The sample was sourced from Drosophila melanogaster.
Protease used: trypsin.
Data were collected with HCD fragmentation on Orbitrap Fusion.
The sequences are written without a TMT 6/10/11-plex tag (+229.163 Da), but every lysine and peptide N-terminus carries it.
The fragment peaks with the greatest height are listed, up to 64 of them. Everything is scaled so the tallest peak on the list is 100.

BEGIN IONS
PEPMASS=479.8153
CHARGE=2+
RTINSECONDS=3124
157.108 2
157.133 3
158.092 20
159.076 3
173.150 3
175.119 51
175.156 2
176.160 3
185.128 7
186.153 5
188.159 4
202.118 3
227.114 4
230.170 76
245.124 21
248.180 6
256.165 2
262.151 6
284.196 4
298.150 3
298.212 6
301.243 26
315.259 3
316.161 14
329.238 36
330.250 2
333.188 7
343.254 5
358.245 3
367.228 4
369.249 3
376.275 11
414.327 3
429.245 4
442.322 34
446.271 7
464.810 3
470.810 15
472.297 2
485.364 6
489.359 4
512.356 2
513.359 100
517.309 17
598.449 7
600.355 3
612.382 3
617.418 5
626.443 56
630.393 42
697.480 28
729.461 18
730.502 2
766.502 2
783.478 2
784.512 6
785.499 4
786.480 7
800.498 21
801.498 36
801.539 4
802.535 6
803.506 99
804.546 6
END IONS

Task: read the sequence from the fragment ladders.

The 2+ precursor ion, m/z 479.8153, has neutral mass 957.616 Da.

y series | from C-terminus | start H2O + H+ (19.018):
y1 175.119: +156.101 = R
y2 262.151: +87.032 = S
y3 333.188: +71.037 = A
y4 446.271: +113.083 = L/I
y5 517.309: +71.038 = A
y6 630.393: +113.084 = L/I
Between the last y ion and the whole peptide (MH+): 328.23 = V with the terminal +229.16

b ions read from the N-terminal end; the starting point is a proton (1.007):
b1 329.238: +328.231 = V with the terminal +229.16
b2 442.322: +113.084 = L/I
b3 513.359: +71.037 = A
b4 626.443: +113.084 = L/I
b5 697.480: +71.037 = A
b6 784.512: +87.032 = S
Going from the last b ion to the whole peptide (MH+ minus water): 156.10 = R

Record: peptide VLAIASR, matched; mass 957.617 Da, calculated. The mass differences alone cannot distinguish L from I.

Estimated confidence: secure, 99%
Fragment annotation: 157.108 y1-H2O, 157.133 internal-LA-CO, 158.092 y1-NH3, 159.076 internal-AS, 175.119 y1, 185.128 internal-LA, 230.170 whole tag, 245.124 y2-NH3, 256.165 internal-AIA, 262.151 y2, 298.212 internal-LAI, 301.243 a1, 316.161 y3-NH3, 329.238 b1, 333.188 y3, 369.249 internal-LAIA, 414.327 a2, 429.245 y4-NH3, 442.322 b2, 446.271 y4, 470.810 p-H2O++, 485.364 a3, 513.359 b3, 517.309 y5, 598.449 a4, 612.382 y6-H2O, 626.443 b4, 630.393 y6, 697.480 b5, 766.502 b6-H2O, 784.512 b6